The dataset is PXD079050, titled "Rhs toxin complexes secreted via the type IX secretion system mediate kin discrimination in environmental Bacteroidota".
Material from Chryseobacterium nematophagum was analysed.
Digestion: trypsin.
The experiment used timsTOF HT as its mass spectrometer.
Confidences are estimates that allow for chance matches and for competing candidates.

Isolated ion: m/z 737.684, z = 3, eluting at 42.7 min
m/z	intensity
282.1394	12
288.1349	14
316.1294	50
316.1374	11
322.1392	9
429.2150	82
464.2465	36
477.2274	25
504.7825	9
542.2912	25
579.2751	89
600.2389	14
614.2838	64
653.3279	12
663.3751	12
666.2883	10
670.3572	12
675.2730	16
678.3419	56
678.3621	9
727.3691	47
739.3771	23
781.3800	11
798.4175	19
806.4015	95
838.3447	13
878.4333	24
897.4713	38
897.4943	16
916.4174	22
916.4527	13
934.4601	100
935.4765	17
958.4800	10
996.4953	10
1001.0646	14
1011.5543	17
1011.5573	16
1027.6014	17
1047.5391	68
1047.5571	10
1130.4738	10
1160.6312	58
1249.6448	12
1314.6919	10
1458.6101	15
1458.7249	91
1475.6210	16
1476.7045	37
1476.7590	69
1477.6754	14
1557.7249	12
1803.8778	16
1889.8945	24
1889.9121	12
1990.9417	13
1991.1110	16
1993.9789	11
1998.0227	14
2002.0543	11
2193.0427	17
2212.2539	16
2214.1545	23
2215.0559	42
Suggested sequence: GYTSHEYFSEIGIIHMNGR [highly likely, 90%]
Modifications: none
Chemical formula: C98H143N27O30S
Calculated mass: 2210.0215 Da
Share of listed intensity explained: 17%
Backbone bonds with an ion: 7 of 18
Species: Chryseobacterium nematophagum
Precursor neutral mass: 2210.030 Da
Order not fixed by the main ion series: G1-Y2, S4-E6, Y7-I11, G12-I13, M16-R19
Annotated peaks:
282.1394	12	unknown
288.1349	14	unknown
316.1294	50	unknown
316.1374	11	unknown
322.1392	9	b_3
429.2150	82	unknown
464.2465	36	unknown
477.2274	25	y_4
504.7825	9	unknown
542.2912	25	unknown
579.2751	89	unknown
600.2389	14	unknown
614.2838	64	y_5
653.3279	12	unknown
663.3751	12	unknown
666.2883	10	unknown
670.3572	12	unknown
675.2730	16	b_6
678.3419	56	y_12-18^2
678.3621	9	unknown
727.3691	47	y_6
739.3771	23	unknown
781.3800	11	unknown
798.4175	19	unknown
806.4015	95	unknown
838.3447	13	unknown
878.4333	24	unknown
897.4713	38	y_8
897.4943	16	unknown
916.4174	22	unknown
916.4527	13	unknown
934.4601	100	unknown
935.4765	17	unknown
958.4800	10	unknown
996.4953	10	unknown
1001.0646	14	unknown
1011.5543	17	unknown
1011.5573	16	unknown
1027.6014	17	unknown
1047.5391	68	unknown
1047.5571	10	unknown
1130.4738	10	unknown
1160.6312	58	unknown
1249.6448	12	unknown
1314.6919	10	unknown
1458.6101	15	unknown
1458.7249	91	unknown
1475.6210	16	unknown
1476.7045	37	unknown
1476.7590	69	unknown
1477.6754	14	unknown
1557.7249	12	unknown
1803.8778	16	unknown
1889.8945	24	y_16
1889.9121	12	unknown
1990.9417	13	y_17
1991.1110	16	unknown
1993.9789	11	unknown
1998.0227	14	unknown
2002.0543	11	unknown
2193.0427	17	unknown
2212.2539	16	unknown
2214.1545	23	unknown
2215.0559	42	unknown
Probable second peptide in the scan: WELLQQVDTSTR (2+, m/z 738.38): b_2 316.1294, b_3 429.2150, y_4 464.2465, y_5 579.2751, b_5 670.3572, b_6 798.4175, y_7 806.4015, y_8 934.4601, y_9 1047.5391, y_10 1160.6312